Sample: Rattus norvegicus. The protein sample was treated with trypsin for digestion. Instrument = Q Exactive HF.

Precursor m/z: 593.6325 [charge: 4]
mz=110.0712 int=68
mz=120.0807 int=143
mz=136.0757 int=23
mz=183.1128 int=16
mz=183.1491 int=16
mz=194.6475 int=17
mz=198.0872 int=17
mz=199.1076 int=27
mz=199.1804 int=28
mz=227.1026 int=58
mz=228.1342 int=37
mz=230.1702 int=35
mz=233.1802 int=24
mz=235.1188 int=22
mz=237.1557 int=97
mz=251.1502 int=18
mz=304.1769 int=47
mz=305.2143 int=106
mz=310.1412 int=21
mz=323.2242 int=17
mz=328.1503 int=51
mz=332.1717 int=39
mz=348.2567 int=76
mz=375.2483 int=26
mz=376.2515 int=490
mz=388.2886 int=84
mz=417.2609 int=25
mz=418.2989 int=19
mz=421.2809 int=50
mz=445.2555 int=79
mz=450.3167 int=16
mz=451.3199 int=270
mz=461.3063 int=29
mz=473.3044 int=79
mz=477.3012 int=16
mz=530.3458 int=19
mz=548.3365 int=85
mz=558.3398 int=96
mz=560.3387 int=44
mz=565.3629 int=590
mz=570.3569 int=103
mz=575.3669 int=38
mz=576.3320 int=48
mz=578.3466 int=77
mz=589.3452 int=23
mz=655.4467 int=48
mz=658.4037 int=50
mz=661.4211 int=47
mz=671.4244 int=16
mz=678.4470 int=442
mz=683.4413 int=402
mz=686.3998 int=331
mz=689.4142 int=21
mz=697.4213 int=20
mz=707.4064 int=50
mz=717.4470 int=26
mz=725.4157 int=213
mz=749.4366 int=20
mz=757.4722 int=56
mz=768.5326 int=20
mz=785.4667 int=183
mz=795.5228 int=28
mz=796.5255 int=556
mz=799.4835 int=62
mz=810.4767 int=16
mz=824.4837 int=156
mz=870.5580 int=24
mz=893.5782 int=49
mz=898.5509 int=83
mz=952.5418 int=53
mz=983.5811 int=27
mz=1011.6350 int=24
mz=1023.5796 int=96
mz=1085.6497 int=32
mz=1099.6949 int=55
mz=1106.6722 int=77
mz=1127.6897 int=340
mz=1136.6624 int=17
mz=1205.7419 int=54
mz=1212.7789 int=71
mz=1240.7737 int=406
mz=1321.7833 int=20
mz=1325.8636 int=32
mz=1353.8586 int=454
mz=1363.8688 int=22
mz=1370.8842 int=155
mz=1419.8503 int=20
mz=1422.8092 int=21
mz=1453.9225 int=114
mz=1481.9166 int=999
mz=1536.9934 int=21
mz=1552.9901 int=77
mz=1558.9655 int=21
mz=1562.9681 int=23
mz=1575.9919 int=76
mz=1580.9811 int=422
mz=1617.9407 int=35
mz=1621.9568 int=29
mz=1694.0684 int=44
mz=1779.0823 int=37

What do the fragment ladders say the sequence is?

The precursor at m/z 593.6325 with charge 4+ has a neutral mass of 2370.501 Da.

Beginning at water plus a proton (19.018), read the y ions from the C-terminus:
y1 451.3199: +432.3021 = K(+304.21)
y2 565.3629: +114.0430 = N
y3 678.4470: +113.0841 = L/I
y ion 1575.9919: +897.5449 = residues not identified by this step
MH+ exceeds the last y ion by 795.52, corresponding to residues not identified by this step

Series: b; read from: N-terminus; start: a proton (1.007):
b1 376.2515: +375.2442 = A with the terminal +304.21
b2 473.3044: +97.0529 = P
b3 570.3569: +97.0525 = P
b4 683.4413: +113.0844 = L/I
b5 796.5255: +113.0842 = L/I
b6 893.5782: +97.0527 = P
b8 1127.6897: +234.1115 = maybe A + Y, or F + S, or H + P; order not shown
b9 1240.7737: +113.0840 = L/I
b10 1353.8586: +113.0849 = L/I
b11 1481.9166: +128.0580 = Q
b12 1580.9811: +99.0645 = V
b13 1694.0684: +113.0873 = L/I
Taking water and the last b ion from MH+ leaves 659.43 = residues not identified by this step

The steps fix (tmtpro)-APPLLP<gap 234.1115>LLQVLLNK(tmtpro), where a mass stands for residues that they leave open. L = Leu or Ile.

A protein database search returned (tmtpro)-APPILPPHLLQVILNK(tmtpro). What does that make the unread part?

234.1115 = PH (calculated 234.112)
The peptide's calculated mass is 2370.501 Da.

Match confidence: near certain
Peak assignments: 451.3199 y1; 565.3629 y2; 678.4470 y3; 1575.9919 y11; 376.2515 b1; 473.3044 b2; 570.3569 b3; 683.4413 b4; 796.5255 b5; 893.5782 b6; 1127.6897 b8; 1240.7737 b9; 1353.8586 b10; 1481.9166 b11; 1580.9811 b12; 1694.0684 b13; 548.3365 y2-NH3; 661.4211 y3-NH3; 1558.9655 y11-NH3; 1562.9681 b12-H2O; 348.2567 a1; 655.4467 a4; 768.5326 a5; 1099.6949 a8; 1212.7789 a9; 1325.8636 a10; 1453.9225 a11; 1552.9901 a12; 228.1342 int QV; 235.1188 int PH; 251.1502 int HL; 332.1717 int PPH; 421.2809 int PPIL; 445.2555 int LPPH; 558.3398 int PPHLL; 589.3452 int PHLLQ; 686.3998 int PPHLLQ; 110.0712 immonium H; 305.2143 whole tag